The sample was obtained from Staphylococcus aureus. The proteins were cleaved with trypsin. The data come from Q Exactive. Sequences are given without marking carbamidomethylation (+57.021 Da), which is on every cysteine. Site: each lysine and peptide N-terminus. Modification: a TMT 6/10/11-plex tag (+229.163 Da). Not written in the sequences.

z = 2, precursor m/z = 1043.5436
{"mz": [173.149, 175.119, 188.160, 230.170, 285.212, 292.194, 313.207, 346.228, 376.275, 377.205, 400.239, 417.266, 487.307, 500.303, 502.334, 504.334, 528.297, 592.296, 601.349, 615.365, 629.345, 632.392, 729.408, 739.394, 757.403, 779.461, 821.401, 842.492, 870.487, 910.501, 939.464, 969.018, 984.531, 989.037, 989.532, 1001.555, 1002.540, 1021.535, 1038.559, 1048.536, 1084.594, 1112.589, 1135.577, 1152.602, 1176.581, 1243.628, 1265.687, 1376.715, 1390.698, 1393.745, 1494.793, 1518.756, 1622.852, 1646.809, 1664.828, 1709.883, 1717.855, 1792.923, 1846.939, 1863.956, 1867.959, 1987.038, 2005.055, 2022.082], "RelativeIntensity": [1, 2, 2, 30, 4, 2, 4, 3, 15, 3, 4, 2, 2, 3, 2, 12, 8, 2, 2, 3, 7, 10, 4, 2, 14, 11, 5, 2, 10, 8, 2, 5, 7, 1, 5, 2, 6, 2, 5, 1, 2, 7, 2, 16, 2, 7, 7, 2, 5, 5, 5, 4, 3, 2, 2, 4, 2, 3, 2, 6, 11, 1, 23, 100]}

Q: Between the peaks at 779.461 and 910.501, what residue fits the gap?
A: The residue mass of methionine (M) is 131.040, which matches the gap of 131.040.

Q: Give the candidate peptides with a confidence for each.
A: M[Oxidation]SQTQINQMFQQK
Confidence: firm
Competing matches: nothing close

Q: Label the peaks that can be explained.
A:
whole tag 230.17
y1 376.28
b1 377.21
b2-CH4SO 400.24
y2-NH3 487.31
y2 504.33
b3-CH4SO 528.30
b3 592.30
y3-NH3 615.37
b4-CH4SO 629.35
y3 632.39
b5-CH4SO 757.40
y4 779.46
b5 821.40
b6-CH4SO 870.49
y5 910.50
b7-CH4SO 984.53
y6-NH3 1021.54
y6 1038.56
b7 1048.54
b8-CH4SO 1112.59
y7-NH3 1135.58
y7 1152.60
b8 1176.58
b9-CH4SO 1243.63
y8 1265.69
y9-NH3 1376.72
b10-CH4SO 1390.70
y9 1393.75
y10 1494.79
b11-CH4SO 1518.76
y11 1622.85
b12-CH4SO 1646.81
y12 1709.88

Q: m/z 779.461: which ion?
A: It is y4 at m/z 779.461: the last 4 residues (FQQK), charge 1+.

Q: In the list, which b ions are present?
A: b1, b3, b5, b7 and b8.

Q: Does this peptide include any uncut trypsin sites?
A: The peptide contains none.